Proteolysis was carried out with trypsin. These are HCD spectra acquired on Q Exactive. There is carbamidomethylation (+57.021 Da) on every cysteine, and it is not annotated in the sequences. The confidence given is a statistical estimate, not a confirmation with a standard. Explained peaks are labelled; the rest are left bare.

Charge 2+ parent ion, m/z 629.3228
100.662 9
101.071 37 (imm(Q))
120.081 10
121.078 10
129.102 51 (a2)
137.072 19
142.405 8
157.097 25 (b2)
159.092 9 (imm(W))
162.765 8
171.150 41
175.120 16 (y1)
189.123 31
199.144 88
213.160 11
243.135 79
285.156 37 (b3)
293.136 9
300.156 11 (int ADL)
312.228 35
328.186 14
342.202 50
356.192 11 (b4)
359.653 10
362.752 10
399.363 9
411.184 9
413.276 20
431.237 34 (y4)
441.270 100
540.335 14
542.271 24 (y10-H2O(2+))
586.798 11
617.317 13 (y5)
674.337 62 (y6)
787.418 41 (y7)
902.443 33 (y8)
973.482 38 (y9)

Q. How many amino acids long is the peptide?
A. The peptide has 12 residues.

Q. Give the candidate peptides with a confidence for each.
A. GVQADLGWAANR
Estimated confidence: 0.99